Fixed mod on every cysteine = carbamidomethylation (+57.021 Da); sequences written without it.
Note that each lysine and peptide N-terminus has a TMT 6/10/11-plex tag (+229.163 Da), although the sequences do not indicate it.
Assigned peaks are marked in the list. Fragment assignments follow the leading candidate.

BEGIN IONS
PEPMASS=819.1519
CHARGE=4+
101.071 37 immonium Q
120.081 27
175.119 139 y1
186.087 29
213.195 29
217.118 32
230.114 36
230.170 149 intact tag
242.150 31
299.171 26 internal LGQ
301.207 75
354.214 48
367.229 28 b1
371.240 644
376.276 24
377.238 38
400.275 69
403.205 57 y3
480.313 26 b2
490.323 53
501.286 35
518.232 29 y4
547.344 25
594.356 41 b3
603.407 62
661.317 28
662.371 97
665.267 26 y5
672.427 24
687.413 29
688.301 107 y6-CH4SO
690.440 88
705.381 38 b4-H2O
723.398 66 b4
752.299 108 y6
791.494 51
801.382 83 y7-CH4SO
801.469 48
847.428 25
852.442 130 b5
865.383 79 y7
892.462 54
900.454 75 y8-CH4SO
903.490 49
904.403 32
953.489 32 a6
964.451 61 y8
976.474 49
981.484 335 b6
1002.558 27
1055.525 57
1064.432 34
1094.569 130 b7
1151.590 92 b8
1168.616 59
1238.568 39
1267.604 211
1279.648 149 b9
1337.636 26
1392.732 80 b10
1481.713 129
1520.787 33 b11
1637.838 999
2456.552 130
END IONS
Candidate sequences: {"HLNEEELGQLQTQASDTSVVLSM(+15.99)DNNR": "99%"}
PTMs: oxidation on M23 | Chemical formula: C131[13C]4H222N39[15N]O52S | Calculated monoisotopic mass: 3272.5782 Da | Intensity explained: 38% | Measured neutral mass: 3272.578 Da | Order taken from the database: T12-V19

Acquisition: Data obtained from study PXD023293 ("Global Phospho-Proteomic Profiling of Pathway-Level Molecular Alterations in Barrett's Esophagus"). The sample was prepared from Homo sapiens. Conditions of this sample: material: esophageal biopsy; multiplexed: Barrett's esophagus, paired adjacent normal and non-Barrett's control biopsies. Protein cleavage by trypsin. The instrument was Q Exactive HF-X. Fragment m/z values are singly charged equivalents where a charge could be assigned, and as recorded otherwise.